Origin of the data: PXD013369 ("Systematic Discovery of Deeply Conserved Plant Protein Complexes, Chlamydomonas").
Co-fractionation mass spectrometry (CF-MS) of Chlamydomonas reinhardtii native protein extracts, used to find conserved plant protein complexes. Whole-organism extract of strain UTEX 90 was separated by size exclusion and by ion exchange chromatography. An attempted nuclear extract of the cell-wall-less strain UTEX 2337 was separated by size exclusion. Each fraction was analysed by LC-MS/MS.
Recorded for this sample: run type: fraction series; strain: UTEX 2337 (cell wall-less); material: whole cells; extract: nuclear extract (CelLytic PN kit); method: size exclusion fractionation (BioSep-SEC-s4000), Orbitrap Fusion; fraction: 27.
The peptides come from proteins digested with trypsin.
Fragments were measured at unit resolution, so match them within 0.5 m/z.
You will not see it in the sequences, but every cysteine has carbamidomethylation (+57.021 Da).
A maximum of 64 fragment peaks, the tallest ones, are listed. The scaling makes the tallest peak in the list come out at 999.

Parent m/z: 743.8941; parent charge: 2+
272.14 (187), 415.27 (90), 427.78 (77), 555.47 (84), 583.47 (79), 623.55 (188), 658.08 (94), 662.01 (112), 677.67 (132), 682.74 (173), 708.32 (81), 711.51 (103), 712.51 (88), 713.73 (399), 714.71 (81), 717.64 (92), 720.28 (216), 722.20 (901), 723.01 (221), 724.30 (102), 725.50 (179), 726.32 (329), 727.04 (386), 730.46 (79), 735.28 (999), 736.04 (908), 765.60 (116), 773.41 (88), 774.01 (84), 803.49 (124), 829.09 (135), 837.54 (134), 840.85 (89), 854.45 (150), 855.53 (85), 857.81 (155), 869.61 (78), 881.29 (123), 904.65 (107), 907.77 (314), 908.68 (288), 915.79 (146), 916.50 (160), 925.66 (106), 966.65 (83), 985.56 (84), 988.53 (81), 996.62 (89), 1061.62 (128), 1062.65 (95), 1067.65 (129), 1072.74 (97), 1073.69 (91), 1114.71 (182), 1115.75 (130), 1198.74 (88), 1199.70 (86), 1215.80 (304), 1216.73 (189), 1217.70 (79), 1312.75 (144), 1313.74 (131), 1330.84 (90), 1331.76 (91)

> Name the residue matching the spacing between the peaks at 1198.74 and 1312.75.
The distance between the peaks is 114.01, which fits the residue mass of asparagine (N), 114.04.

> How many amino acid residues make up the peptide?
The peptide is 14 residues long.

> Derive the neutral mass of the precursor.
1485.774 Da, obtained as 2 × (m/z − 1.00728).

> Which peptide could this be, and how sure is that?
RDTPITGLAAAMNR (prob. 99%)

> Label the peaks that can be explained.
mz,ion
803.49,y8
904.65,y9
1114.71,y11
1215.80,y12
1330.84,y13
272.14,b2
583.47,b5
854.45,b8
427.78,b8++
925.66,b9
996.62,b10
1067.65,b11
1198.74,b12
1312.75,b13
837.54,b8-NH3
555.47,a5
735.28,parent-H2O++
855.53,b8 isotope
1115.75,y11 isotope
1216.73,y12 isotope
1313.74,b13 isotope
1331.76,y13 isotope

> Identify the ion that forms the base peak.
The ion at m/z 735.28 is parent-H2O++, corresponding to the whole peptide after loss of water.

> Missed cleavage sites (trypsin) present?
The number of missed sites is 1: after R1.

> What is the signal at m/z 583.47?
That peak, m/z 583.47, is b5: the first 5 residues (RDTPI), charge 1+.